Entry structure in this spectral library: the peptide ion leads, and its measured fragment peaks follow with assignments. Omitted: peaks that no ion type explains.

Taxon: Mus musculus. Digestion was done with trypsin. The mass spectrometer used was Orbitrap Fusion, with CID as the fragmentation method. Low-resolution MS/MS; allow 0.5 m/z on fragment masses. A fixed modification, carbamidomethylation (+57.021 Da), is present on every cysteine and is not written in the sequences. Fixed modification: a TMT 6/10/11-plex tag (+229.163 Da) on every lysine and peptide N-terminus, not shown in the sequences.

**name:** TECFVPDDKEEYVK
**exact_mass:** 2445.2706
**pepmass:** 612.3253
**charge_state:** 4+
mass/charge|Intensity|Annotation
376.27|36|y1
433.98|194|b5++
475.35|47|y2
527.92|345|y9+++
620.30|46|b3
638.43|28|y3
767.47|146|y4
768.48|32|y4 M+1
791.21|999|y9++
866.48|108|b5
867.46|36|b5 M+1
Confidence: very strong

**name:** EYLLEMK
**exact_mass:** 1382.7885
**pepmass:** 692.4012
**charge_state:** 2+
mass/charge|Intensity|Annotation
331.48|172|a1
359.34|472|b1
376.35|468|y1
494.50|126|a2
507.52|888|y2
522.32|585|b2
635.41|910|b3
683.54|666|parent-H2O++
748.67|608|b4
749.62|802|y4
862.67|527|y5
877.61|999|b5
1008.70|399|b6
1025.68|814|y6
1026.75|155|y6 M+1
Confidence: very strong

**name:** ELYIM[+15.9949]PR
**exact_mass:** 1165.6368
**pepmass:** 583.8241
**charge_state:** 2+
mass/charge|Intensity|Annotation
359.30|852|b1
472.41|905|b2
695.41|590|y5
748.49|513|b4
808.47|549|y6
895.57|999|b5
992.74|730|b6
Confidence: very strong

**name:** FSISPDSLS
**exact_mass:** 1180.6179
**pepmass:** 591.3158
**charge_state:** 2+
mass/charge|Intensity|Annotation
377.35|73|b1
500.35|149|y5-H2O
518.37|362|y5
559.50|42|b3-H2O
577.46|579|b3
578.46|57|b3 M+1
582.40|999|parent-H2O++
605.34|260|y6
664.46|654|b4
876.58|101|b6
945.51|265|b7-H2O
963.65|351|b7
Confidence: very strong